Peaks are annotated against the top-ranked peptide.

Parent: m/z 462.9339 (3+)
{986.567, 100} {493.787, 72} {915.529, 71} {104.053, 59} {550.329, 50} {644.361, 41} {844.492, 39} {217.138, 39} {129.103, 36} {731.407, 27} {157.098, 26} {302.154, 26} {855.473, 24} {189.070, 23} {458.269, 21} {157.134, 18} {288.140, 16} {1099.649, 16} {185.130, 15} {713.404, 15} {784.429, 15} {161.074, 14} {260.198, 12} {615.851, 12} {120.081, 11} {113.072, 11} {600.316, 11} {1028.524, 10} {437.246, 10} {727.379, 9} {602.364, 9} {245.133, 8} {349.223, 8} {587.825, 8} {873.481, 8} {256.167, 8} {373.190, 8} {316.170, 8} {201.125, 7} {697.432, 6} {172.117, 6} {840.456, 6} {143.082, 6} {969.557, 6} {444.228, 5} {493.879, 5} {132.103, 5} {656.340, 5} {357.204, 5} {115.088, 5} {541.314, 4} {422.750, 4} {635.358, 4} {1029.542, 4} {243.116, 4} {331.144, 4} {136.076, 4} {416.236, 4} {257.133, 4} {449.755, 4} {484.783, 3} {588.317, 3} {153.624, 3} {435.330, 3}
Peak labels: immonium M (104.053), int. AA-CO (115.088), a2 (129.103), y1 (132.103), int. AA (143.082), b2 (157.098), int. IA-CO (157.134), int. GM-CO (161.074), int. IA (185.130), int. GM (189.070), int. MI-CO (217.138), int. MI (245.133), int. IAA (256.167), y2 (260.198), b3 (288.140), int. GMI (302.154), int. MIA (316.170), y6-H2O²⁺ (357.204), int. GMIA (373.190), y7²⁺ (422.750), y8-NH3²⁺ (449.755), y8²⁺ (458.269), y9-H2O²⁺ (484.783), y9²⁺ (493.787), y10²⁺ (550.329), y5 (602.364), y11²⁺ (615.851), y12-H2O²⁺ (635.358), y12²⁺ (644.361), y6 (731.407), y7 (844.492), y8 (915.529), y9 (986.567), y10 (1099.649)
Peptide: VGMIAAIERGEKI [firm, 99%]
Mass error: +7.1 ppm | Share of listed intensity explained: 78% | Cleavages seen: 10 of 12 | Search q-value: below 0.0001 | Source protein: Galactose-6-phosphate isomerase/Ribose-5-phosphate isomerase (DEACI_0368, A0A8S0WVN3) | Position in protein: 137-149 | Precursor neutral mass: 1385.780 Da | Order not shown by the fragments: R9-E11

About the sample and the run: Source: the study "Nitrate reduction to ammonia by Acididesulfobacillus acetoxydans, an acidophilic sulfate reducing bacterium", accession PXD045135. The material is from Acididesulfobacillus acetoxydans. The sample: strain: DSM 29876; material: cells; medium: anoxic basal medium with glycerol and yeast extract; time: mid-exponential phase; treatment: nitrate as electron acceptor (20 mM nitrate). Digestion was done with trypsin. Which instrument and fragmentation? Orbitrap Exploris 480 and HCD.